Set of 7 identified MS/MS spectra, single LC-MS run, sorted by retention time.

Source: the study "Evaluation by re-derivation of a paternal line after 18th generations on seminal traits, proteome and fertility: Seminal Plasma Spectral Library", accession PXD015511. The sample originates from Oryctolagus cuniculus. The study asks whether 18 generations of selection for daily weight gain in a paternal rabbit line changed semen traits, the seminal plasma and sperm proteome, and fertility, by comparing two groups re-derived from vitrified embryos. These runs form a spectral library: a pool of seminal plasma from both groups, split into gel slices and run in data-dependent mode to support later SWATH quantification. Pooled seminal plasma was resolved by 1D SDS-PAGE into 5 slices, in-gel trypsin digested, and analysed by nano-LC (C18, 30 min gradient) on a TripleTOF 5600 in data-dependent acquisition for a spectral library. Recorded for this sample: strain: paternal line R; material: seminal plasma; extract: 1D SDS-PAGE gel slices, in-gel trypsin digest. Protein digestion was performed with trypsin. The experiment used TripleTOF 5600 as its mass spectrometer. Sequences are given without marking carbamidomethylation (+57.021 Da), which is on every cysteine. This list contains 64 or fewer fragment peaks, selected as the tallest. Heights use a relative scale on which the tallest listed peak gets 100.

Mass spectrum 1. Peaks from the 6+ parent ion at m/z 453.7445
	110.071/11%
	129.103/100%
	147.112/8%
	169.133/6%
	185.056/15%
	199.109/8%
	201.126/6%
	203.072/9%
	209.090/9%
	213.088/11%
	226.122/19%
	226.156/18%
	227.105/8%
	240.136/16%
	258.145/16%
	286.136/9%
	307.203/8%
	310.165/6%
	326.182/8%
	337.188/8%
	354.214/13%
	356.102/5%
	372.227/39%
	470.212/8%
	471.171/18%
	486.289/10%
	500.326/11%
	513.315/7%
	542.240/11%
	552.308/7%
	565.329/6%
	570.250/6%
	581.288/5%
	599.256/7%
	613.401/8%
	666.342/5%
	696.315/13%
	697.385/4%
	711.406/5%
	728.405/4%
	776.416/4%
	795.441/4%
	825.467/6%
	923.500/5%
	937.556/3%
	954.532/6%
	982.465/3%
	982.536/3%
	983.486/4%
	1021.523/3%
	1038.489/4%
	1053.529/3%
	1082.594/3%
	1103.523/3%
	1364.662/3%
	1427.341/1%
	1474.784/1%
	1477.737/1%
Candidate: DDSAKPKPEEDVKPVKEPDIKPQK (90%)
PTMs: none | Share of listed intensity explained: 40%
Peak assignments:
  129.103 y1-H2O
  147.112 y1
  258.145 y2-NH3
  307.203 y5²⁺
  354.214 y3-H2O
  372.227 y3
  500.326 y4
  613.401 y5
  711.406 y6-NH3
  825.467 y7
  954.532 y8

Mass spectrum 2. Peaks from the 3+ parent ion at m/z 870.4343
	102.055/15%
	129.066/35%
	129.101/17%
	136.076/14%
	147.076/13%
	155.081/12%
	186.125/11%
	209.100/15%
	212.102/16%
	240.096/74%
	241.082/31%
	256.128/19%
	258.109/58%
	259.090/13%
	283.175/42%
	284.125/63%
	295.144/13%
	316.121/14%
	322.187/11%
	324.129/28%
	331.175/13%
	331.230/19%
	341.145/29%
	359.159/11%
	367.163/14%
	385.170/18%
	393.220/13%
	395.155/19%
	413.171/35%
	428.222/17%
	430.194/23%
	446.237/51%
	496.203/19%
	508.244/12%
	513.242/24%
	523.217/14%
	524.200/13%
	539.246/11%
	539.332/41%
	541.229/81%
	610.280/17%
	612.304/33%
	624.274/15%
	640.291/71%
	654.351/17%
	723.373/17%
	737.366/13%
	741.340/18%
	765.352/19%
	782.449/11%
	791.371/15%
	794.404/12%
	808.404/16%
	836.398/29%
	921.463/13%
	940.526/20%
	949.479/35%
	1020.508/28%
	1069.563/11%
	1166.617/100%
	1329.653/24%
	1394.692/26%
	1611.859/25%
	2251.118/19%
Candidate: EQTPGEEQVPGKYPEASKDHALAK (90%)
PTMs: none | Share of listed intensity explained: 60%
Peak assignments:
  102.055 a1
  129.101 y1-H2O
  136.076 immonium Y
  240.096 b2-H2O
  241.082 b2-NH3
  256.128 int TPG
  258.109 b2
  283.175 int PGK
  284.125 int PGE
  322.187 int HAL
  324.129 int DHA
  331.230 y3
  341.145 b3-H2O
  359.159 b3
  385.170 int TPGE
  446.237 int PGKY
  496.203 b5-NH3
  539.332 y5
  541.229 int PGEEQ
  624.274 b6-H2O
  640.291 int PGEEQV
  654.351 y6
  782.449 y7
  940.526 y9
  1069.563 y10
  1166.617 y11
  1329.653 y12
  1611.859 y15
  2251.118 y21

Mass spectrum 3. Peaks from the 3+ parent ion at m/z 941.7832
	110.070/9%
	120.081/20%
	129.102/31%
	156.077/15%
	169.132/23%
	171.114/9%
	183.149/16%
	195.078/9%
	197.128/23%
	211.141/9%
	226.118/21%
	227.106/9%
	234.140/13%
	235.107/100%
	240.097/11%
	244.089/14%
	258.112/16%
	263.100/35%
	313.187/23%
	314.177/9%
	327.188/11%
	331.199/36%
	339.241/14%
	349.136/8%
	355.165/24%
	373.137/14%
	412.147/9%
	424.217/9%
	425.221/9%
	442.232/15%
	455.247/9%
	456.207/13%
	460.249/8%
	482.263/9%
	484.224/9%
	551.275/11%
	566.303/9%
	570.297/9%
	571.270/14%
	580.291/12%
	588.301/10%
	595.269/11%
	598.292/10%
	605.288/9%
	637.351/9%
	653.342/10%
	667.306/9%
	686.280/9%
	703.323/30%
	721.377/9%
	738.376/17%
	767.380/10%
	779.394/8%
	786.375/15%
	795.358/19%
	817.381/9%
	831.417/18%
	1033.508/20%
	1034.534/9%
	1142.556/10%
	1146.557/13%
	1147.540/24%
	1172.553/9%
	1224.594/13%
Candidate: DFIPLKGQENFEEQDTTKDQEPSK (90%)
PTMs: none | Share of listed intensity explained: 42%
Peak assignments:
  120.081 immonium F
  129.102 y1-H2O
  235.107 a2
  263.100 b2
  313.187 y3-H2O
  331.199 y3
  339.241 int PLK
  373.137 int EQD
  442.232 y4-H2O
  460.249 y4
  570.297 y5-H2O
  571.270 y5-NH3
  588.301 y5
  703.323 y6
  831.417 y7
  1033.508 y9
  1224.594 y21²⁺

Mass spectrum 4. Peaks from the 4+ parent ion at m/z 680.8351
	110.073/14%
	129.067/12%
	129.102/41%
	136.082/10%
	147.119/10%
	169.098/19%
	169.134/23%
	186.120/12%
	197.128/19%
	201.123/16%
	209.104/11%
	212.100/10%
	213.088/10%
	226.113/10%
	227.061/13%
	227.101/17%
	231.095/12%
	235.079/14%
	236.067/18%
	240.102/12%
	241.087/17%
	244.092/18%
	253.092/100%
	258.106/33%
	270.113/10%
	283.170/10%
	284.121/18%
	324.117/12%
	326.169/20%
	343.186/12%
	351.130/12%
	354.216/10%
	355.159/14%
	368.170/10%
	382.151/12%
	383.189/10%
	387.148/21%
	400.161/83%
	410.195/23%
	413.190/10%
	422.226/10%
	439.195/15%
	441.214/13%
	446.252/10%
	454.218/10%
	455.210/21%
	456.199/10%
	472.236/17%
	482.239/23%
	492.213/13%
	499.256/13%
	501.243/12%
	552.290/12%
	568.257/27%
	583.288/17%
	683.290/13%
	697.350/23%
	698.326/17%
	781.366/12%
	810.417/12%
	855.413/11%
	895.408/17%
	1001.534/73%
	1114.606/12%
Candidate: DHFPANVQDPVEEQIPVKDQEASK (90%)
PTMs: none | Share of listed intensity explained: 42%
Peak assignments:
  110.073 immonium H
  129.102 y1-H2O
  209.104 y4-NH3²⁺
  235.079 b2-H2O
  240.102 b4-H2O²⁺
  253.092 b2
  326.169 int PVE
  382.151 b3-H2O
  387.148 int EEQ
  400.161 b3
  455.210 b8²⁺
  568.257 b5
  697.350 int PVKDQE
  781.366 b7
  1001.534 y9
  1114.606 y10

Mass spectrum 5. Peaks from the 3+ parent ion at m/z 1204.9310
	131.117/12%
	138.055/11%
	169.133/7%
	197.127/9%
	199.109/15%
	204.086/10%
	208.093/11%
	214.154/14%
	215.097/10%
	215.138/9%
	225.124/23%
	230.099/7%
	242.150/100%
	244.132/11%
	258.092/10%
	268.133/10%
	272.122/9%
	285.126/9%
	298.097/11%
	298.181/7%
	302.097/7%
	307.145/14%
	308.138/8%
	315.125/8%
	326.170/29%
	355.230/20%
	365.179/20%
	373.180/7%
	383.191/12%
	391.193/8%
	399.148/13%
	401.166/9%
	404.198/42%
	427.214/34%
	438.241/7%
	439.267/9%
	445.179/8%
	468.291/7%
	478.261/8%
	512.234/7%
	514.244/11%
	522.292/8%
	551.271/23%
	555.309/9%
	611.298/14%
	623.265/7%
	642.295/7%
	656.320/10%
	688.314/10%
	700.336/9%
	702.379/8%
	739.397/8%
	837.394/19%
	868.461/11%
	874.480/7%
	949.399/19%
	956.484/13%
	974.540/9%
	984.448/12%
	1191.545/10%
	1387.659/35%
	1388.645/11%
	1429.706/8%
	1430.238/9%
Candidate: LQIVDGEPSPTIDKFTAVQGEPVEITCHFPCK (90%)
PTMs: only the fixed ones | Share of listed intensity explained: 41%
Peak assignments:
  214.154 a2
  225.124 b2-NH3
  242.150 b2
  307.145 y2
  355.230 b3
  399.148 int TCH
  401.166 int VDGE
  404.198 y3
  512.234 int ITCH
  551.271 y4
  688.314 y5
  700.336 int PVEITC
  949.399 y7
  1191.545 y9
  1387.659 y11
  1429.706 y25²⁺

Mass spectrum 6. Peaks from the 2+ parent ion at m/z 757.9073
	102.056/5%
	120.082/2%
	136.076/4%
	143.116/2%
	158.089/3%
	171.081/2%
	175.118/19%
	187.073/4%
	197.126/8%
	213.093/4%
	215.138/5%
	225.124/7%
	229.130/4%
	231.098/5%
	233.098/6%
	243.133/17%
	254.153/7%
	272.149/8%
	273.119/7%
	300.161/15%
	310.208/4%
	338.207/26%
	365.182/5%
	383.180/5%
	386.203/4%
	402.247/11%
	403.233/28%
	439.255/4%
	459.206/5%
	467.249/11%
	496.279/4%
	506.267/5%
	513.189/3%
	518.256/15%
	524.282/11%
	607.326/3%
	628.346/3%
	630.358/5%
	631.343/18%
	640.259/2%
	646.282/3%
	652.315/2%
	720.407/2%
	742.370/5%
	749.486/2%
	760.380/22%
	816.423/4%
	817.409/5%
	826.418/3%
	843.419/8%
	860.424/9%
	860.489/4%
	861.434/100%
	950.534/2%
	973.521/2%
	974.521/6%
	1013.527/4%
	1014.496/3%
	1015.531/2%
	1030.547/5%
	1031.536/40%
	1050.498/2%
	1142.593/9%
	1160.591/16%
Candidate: QLLEGITELDLDR (99%)
PTMs: none | Share of listed intensity explained: 68%
Peak assignments:
  102.056 immonium E
  158.089 y1-NH3
  175.118 y1
  187.073 int EG
  215.138 int IT
  225.124 b2-NH3
  231.098 int TE
  243.133 int LE
  273.119 y2-NH3
  338.207 b3-NH3
  386.203 y3-NH3
  403.233 y3
  459.206 int TELD
  467.249 b4-NH3
  518.256 y4
  631.343 y5
  742.370 y6-H2O
  760.380 y6
  843.419 y7-H2O
  861.434 y7
  974.521 y8
  1013.527 y9-H2O
  1014.496 y9-NH3
  1031.536 y9
  1160.591 y10

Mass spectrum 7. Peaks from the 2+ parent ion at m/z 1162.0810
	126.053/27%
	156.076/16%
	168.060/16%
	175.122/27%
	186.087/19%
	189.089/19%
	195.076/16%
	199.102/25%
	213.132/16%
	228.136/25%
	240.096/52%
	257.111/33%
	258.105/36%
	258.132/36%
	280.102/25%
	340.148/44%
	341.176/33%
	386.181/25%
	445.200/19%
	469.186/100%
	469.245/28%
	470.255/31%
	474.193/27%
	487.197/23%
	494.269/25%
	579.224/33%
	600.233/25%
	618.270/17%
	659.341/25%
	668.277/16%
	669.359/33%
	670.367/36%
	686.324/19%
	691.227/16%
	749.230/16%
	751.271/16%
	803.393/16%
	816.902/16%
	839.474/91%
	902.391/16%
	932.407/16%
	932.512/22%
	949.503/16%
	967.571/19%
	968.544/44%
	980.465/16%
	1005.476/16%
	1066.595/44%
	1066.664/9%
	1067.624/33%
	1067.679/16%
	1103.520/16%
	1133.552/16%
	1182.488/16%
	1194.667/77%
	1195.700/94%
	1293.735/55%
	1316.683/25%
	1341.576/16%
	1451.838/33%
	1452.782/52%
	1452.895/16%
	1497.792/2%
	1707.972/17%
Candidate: [Acetyl]-VDTEQQEGTVQVQGLSLFFR (90%)
PTMs: acetylation on the N-terminus | Share of listed intensity explained: 31%
Peak assignments:
  175.122 y1
  257.111 b2
  340.148 b3-H2O
  469.186 b4-H2O
  469.245 y3
  487.197 b4
  669.359 y5
  839.474 y7
  949.503 y8-H2O
  1066.595 y9
  1194.667 y10
  1293.735 y11